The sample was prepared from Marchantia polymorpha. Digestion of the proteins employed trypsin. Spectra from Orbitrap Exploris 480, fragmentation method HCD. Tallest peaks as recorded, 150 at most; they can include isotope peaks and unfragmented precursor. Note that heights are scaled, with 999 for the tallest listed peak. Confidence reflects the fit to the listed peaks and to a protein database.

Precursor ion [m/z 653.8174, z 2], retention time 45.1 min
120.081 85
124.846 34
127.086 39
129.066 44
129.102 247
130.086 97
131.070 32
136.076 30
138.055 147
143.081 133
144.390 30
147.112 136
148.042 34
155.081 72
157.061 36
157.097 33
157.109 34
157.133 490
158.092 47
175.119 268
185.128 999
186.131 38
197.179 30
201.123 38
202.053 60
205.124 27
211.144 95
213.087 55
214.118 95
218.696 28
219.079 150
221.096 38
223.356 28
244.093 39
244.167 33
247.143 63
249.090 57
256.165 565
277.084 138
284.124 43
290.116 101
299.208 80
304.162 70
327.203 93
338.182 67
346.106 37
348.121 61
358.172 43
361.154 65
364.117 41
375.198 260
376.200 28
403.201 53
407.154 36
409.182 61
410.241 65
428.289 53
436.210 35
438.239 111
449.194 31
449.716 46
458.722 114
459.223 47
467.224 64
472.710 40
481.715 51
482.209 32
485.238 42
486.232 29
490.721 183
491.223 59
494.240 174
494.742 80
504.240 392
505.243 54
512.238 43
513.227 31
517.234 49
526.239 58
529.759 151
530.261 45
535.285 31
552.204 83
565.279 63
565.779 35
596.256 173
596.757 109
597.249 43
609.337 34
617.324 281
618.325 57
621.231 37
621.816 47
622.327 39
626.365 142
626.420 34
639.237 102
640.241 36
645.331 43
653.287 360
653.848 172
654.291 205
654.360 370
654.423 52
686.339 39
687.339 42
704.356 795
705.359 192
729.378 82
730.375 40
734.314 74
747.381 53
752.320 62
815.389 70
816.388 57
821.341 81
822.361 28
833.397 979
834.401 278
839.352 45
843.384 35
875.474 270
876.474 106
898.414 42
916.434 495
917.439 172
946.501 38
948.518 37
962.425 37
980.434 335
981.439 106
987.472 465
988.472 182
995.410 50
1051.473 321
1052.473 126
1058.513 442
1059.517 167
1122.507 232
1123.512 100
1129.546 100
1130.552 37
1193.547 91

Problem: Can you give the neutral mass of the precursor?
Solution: It comes to 1305.620 Da, via (m/z − 1.00728) × 2.

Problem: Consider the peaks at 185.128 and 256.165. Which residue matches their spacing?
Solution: Measured gap 71.037 versus residue mass 71.037: a match to alanine (A).

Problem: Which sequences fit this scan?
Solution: LAAAM[Oxidation]ESIEAER
Probability: 0.99

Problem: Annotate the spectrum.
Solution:
b2: 185.128
y7: 833.397
y6: 704.356
b3: 256.165
y8-CH4SO: 916.434
a2: 157.133
y9-CH4SO: 987.472
y10-CH4SO: 1058.513
y4: 504.240
y8: 980.434
y9: 1051.473
y5: 617.324
y7 iso1: 834.401
y1: 175.119
y3: 375.198
y10: 1122.507
y6 iso1: 705.359
y8++: 490.721
y9-CH4SO iso1: 988.472
y9-CH4SO++: 494.240
y8-CH4SO iso1: 917.439
y10-CH4SO iso1: 1059.517
int AM[Oxidation]: 219.079
int M[Oxidation]E: 277.084
int AA: 143.081
y9 iso1: 1052.473
y8-CH4SO++: 458.722
y8 iso1: 981.439
int AAM[Oxidation]: 290.116
y11-CH4SO: 1129.546
y10 iso1: 1123.512
int AAA: 214.118
b4: 327.203
y11: 1193.547
a4: 299.208
y9-CH4SO++ iso1: 494.742
y7-H2O: 815.389
y2: 304.162
int AAAM[Oxidation]: 361.154
b5-CH4SO: 410.241
int AM[Oxidation]E: 348.121
y8++ iso1: 491.223
y9++: 526.239
y7-H2O iso1: 816.388
int M[Oxidation]E-CO: 249.090
y5 iso1: 618.325
y4 iso1: 505.243
y8-H2O++: 481.715
y9-H2O++: 517.234
prec-CH4SO++: 621.816
y1-NH3: 158.092
y8-CH4SO++ iso1: 459.223
y3-NH3: 358.172
int M[Oxidation]ES: 364.117
y6-H2O: 686.339
int SI: 201.123
b2 iso1: 186.131
y11-CH4SO iso1: 1130.552
int M[Oxidation]ES-H2O: 346.106
y8-H2O: 962.425
y1-H2O: 157.109
y8-NH3++: 482.209
y4-H2O: 486.232
y3 iso1: 376.200